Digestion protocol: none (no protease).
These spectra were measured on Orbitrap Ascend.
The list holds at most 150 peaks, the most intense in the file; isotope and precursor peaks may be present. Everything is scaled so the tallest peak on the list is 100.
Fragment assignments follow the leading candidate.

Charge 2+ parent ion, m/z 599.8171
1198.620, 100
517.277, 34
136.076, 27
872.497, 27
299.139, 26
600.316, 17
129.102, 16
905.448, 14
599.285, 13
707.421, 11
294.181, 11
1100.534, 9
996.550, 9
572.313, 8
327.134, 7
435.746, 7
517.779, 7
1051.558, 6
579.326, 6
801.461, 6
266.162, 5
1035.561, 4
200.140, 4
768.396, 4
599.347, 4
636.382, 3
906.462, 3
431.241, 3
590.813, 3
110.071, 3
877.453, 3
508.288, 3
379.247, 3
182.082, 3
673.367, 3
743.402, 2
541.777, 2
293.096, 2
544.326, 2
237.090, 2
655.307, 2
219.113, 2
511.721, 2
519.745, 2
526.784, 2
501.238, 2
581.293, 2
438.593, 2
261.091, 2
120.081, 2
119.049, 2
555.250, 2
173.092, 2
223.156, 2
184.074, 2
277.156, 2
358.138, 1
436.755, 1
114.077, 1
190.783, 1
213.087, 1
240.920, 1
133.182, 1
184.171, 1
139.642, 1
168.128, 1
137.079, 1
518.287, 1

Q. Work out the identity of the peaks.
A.
| m/z | ion |
|---|---|
| 110.071 | imm(H) |
| 120.081 | imm(F) |
| 136.076 | imm(Y) |
| 137.079 | imm(Y) isotope |
| 200.140 | internal AK |
| 266.162 | internal HK |
| 277.156 | y2-NH3 |
| 294.181 | y2 |
| 299.139 | a2 |
| 327.134 | b2 |
| 379.247 | internal IHK |
| 431.241 | y3 |
| 436.755 | y7^2 |
| 508.288 | internal KEIH |
| 517.277 | b8^2 |
| 517.779 | b8^2 isotope |
| 518.287 | y8^2 |
| 544.326 | y4 |
| 590.813 | precursor-H2O^2 |
| 655.307 | b5 |
| 673.367 | y5 |
| 768.396 | b6 |
| 801.461 | y6 |
| 872.497 | y7 |
| 877.453 | a7 |
| 905.448 | b7 |
| 1035.561 | y8 |
| 1198.620 | precursor |

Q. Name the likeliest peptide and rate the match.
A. YYAKEIHKF - 0.99

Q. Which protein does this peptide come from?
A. Transforming growth factor beta-3 proprotein (TGFB3, P10600), residues 100 to 108.

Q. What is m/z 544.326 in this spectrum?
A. It is y4 at m/z 544.326: the last 4 residues (IHKF), charge 1+.

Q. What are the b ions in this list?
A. b2, b5, b6, b7 and b8.

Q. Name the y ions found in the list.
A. y2, y3, y4, y5, y6, y7 and y8.